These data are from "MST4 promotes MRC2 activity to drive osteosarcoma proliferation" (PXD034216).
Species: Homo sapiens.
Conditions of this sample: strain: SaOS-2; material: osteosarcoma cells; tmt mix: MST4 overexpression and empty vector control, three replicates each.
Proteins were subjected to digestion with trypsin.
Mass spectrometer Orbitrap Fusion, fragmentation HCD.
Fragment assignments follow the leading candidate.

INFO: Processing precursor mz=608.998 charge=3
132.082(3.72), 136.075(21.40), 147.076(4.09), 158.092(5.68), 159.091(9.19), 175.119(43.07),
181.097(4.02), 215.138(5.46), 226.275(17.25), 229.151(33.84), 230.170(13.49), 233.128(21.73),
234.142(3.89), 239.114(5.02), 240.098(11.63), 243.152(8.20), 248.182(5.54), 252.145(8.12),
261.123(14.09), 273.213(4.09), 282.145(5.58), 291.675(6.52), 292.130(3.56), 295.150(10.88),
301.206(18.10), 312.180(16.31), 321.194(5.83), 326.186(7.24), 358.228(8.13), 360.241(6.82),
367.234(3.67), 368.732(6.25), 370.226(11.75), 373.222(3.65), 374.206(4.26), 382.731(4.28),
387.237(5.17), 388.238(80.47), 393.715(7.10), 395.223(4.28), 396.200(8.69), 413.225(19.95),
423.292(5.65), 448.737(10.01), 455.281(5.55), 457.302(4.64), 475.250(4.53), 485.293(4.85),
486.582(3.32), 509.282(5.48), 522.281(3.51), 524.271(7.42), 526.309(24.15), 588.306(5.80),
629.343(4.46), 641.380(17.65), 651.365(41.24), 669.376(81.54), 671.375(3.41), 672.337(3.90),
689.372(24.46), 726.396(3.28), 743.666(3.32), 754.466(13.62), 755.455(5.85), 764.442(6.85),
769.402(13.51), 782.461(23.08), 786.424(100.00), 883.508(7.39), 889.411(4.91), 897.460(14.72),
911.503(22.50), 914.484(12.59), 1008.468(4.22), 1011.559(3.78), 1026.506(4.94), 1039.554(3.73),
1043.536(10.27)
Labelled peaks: imm(Y) = 136.075; y1-NH3+ = 158.092; y1+ = 175.119; int LT = 215.138; intact tag = 230.170; int PY-CO = 233.128; int TH = 239.114; int PY = 261.123; a1+ = 273.213; int SPP = 282.145; y2-NH3+ = 295.150; b1+ = 301.206; y2+ = 312.180; a2+ = 360.241; b2-H2O+ = 370.226; int PYL = 374.206; b2+ = 388.238; y6++ = 393.715; y3-NH3+ = 396.200; y3+ = 413.225; y7-H2O++ = 448.737; a3+ = 457.302; b3+ = 485.293; y4-NH3+ = 509.282; int PPSLE = 524.271; y4+ = 526.309; a5+ = 641.380; b5-H2O+ = 651.365; b5+ = 669.376; y5+ = 689.372; a6+ = 754.466; b6-H2O+ = 764.442; y6-NH3+ = 769.402; b6+ = 782.461; y6+ = 786.424; a7+ = 883.508; y7-NH3+ = 897.460; b7+ = 911.503; y7+ = 914.484; a8+ = 1011.559; y8-NH3+ = 1026.506; b8+ = 1039.554
Rank 1: (+229.16)-ASPPSLEQPYLTHR
Match confidence: confident, 99%
Mods: a TMT 6/10/11-plex tag on the N-terminus | Theoretical neutral mass: 1823.9733 Da | Protein: WD repeat-containing protein 46 (WDR46, O15213) | Organism: Homo sapiens | Observed mass: 1823.972 Da